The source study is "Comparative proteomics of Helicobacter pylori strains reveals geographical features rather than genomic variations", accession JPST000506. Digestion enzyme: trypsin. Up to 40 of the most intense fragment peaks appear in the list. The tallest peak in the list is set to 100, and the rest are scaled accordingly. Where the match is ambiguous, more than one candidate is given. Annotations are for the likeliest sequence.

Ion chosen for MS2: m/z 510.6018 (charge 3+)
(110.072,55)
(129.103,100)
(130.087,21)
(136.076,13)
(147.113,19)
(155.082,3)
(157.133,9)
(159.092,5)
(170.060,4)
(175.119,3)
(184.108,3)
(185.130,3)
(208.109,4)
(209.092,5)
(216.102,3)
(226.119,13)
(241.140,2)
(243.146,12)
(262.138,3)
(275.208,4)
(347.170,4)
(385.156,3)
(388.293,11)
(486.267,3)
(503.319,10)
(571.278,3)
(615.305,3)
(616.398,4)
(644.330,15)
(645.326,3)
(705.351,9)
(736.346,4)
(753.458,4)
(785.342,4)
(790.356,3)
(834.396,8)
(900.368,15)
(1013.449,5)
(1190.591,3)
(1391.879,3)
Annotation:
110.072 imm(H)
129.103 y1-H2O+
130.087 y1-NH3+
136.076 imm(Y)
147.113 y1+
155.082 int PG
226.119 b2-NH3+
243.146 b2+
275.208 y2+
388.293 y3+
503.319 y4+
616.398 y5+
644.330 y11++
753.458 y6+
1190.591 y10+
Sequences that fit: {"KNPGGYC[Carbamidomethyl]HIDLKK": "very strong, 99%"}
Error: +1.0 ppm
Matched intensity: 72%
Cleavages seen: 8 of 12
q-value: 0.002
Neutral mass: 1528.784 Da